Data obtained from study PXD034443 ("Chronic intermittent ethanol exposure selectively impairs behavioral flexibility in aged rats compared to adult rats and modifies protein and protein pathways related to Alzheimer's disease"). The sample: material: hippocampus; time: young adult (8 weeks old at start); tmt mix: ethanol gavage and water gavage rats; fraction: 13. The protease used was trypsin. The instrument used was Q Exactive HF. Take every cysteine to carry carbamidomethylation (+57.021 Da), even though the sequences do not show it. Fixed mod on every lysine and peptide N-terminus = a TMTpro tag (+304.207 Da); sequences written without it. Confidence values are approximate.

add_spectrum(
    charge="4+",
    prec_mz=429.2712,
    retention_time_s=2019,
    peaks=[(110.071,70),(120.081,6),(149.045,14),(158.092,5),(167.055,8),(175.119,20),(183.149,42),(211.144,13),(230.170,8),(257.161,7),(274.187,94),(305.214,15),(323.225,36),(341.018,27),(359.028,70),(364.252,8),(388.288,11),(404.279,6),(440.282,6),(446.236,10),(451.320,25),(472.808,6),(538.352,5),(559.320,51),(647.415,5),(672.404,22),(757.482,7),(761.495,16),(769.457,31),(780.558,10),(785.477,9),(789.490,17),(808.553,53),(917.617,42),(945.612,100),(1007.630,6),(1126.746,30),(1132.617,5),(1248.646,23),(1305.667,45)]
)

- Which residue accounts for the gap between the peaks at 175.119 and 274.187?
  The gap amounts to 99.068; the matching residue is valine (V) at residue mass 99.068.

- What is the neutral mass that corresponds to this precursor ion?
  The calculation (m/z − 1.00728) × 4 returns 1713.056 Da.

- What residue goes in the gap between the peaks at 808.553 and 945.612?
  Measured gap 137.059 versus residue mass 137.059: a match to histidine (H).

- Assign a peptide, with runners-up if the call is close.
  AKHPIIGDVR
Match confidence: very strong, 99%
Alternative assignments: n/a

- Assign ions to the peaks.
  945.612: b3; 274.187: y2; 110.071: Imm-H; 808.553: b2; 559.320: y5; 183.149: int. PI-CO; 917.617: a3; 769.457: y7; 672.404: y6; 175.119: y1; 305.214: cleaved tag; 211.144: int. PI; 446.236: y4; 780.558: a2; 257.161: y2-NH3; 158.092: y1-NH3

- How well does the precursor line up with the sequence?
  Theoretical m/z = 429.2709, thus error = +0.6 ppm.

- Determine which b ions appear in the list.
  b2 and b3.

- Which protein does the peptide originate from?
  5-phosphohydroxy-L-lysine phospho-lyase (Phykpl, A0A8J8XD81), residues 352 to 361 (shared; other genes: 1).